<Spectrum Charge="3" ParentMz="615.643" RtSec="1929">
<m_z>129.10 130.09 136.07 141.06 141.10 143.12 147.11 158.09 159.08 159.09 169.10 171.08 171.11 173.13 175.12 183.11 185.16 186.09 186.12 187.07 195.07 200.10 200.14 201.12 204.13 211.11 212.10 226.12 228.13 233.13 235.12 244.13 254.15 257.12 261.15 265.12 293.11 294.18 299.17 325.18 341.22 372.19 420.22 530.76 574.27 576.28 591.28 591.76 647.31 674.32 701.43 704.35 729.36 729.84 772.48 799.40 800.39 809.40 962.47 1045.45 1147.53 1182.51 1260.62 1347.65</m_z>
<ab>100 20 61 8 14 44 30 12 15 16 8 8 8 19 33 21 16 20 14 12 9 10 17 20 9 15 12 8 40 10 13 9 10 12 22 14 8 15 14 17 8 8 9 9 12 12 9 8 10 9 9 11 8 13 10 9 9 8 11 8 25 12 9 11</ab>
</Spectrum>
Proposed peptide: INAAQSLGEE[Carbamidomethyl]KAWENK
Estimated probability: 35%
Competing matches: INAAQSLGE[Carbamidomethyl]EKAWENK - 30%; INAAQSLGEEK[Carbamidomethyl]AWENK - 10%; other - 25%
Fragment ions (best match):
ion	m/z
y1	147.11
y2	261.15
y4	576.28
y5	647.31
y9	1147.53
y9++	574.27
y10	1260.62
y11	1347.65
y11++	674.32
y14++	809.40
b2	228.13
b3	299.17
y1-H2O	129.10
y1-NH3	130.09
y2-NH3	244.13
y3-H2O	372.19
y12-H2O++	729.36
y12-NH3++	729.84
y14-H2O++	800.39
b2-NH3	211.11
a2	200.14
int(NAA)	257.12
imm. W	159.09

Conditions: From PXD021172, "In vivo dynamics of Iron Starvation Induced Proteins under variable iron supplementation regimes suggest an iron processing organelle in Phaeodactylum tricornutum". Sample: Phaeodactylum tricornutum. Proteins were proteolysed with trypsin. Instrument = Q Exactive Plus.